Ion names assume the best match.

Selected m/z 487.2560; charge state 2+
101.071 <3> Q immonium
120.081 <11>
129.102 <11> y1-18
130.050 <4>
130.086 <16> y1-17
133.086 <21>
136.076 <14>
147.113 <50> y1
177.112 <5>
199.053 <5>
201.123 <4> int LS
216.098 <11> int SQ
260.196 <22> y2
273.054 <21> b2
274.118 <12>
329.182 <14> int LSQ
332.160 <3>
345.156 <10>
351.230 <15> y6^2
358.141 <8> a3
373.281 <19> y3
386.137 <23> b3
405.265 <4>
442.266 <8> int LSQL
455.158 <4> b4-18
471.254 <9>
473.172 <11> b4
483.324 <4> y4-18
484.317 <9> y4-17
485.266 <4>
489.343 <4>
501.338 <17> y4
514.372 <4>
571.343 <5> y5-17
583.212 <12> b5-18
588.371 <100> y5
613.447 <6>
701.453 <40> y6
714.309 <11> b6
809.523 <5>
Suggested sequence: C[Pyro-carbamidomethyl]ELSQLLK, favoured, 75% or something else, outside chance, 25%

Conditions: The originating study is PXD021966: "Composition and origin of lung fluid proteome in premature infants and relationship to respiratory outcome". The sample was sourced from Homo sapiens. The sample: material: tracheal aspirate; clinical group: intubated premature infant with lung injury. Digestion protease: trypsin. These are HCD spectra acquired on Q Exactive.